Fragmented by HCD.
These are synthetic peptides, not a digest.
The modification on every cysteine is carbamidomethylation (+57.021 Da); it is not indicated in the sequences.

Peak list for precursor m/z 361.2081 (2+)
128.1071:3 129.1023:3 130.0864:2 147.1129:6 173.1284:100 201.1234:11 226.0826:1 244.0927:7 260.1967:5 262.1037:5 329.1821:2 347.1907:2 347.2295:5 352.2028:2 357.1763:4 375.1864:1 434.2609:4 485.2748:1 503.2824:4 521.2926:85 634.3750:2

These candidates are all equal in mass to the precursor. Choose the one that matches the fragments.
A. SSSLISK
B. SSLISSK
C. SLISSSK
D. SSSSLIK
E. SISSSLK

E; SISSSLK.

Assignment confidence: firm, 99%
Peak identities:
y1-H2O 129.1023
y1-NH3 130.0864
y1 147.1129
a2 173.1284
b2 201.1234
internal SSS-H2O 244.0927
y2 260.1967
internal SSS 262.1037
a4 347.1907
y3 347.2295
precursor-H2O²⁺ 352.2028
b4-H2O 357.1763
b4 375.1864
y4 434.2609
y5-H2O 503.2824
y5 521.2926
y6 634.3750